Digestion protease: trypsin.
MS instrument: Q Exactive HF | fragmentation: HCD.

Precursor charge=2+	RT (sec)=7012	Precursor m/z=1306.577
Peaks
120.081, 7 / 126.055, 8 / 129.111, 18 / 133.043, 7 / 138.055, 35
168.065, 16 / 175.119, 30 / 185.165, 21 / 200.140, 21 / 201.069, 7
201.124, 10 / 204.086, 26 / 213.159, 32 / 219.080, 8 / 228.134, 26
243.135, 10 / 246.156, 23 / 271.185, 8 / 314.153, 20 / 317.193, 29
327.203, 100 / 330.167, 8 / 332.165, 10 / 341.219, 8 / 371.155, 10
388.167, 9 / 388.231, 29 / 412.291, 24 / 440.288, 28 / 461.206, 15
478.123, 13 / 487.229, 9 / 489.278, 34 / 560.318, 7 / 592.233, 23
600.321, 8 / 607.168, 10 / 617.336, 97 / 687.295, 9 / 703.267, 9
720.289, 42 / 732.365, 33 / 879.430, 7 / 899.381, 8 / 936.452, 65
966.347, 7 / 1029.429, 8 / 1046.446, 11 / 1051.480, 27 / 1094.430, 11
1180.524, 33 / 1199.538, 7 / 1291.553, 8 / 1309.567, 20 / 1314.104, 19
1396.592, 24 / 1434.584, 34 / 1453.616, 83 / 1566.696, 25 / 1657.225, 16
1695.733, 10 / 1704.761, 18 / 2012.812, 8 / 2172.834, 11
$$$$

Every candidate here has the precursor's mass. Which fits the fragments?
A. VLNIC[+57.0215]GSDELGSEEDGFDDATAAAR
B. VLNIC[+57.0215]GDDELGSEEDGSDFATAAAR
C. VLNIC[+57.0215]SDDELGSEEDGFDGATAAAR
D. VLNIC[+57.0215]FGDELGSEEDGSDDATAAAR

C, i.e. VLNIC[+57.0215]SDDELGSEEDGFDGATAAAR. A count of matched b and y ions gives 12 for A, 12 for B, 22 for C and 12 for D.

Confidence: almost certain
Fragment matches: 327.203 (b3); 617.336 (y7); 1453.616 (y15); 936.452 (y10); 489.278 (y5); 1180.524 (y12); 732.365 (y8); 213.159 (b2); 175.119 (y1); 317.193 (y3); 388.231 (y4); 440.288 (b4); 1051.480 (y11); 228.134 (internal LN); 1566.696 (y16); 1396.592 (y14); 412.291 (a4); 246.156 (y2); 200.140 (internal LN-CO); 185.165 (a2); 1309.567 (y13); 478.123 (internal C[+57.0215]SDD); 1046.446 (b9); 243.135 (internal EL); 1695.733 (y17); 388.167 (internal NIC[+57.0215]); 600.321 (b5); 1029.429 (b9-NH3); 341.219 (internal LNI); 1291.553 (y13-H2O); 560.318 (y6); 879.430 (y9); 133.043 (immonium C(cam)); 120.081 (immonium F)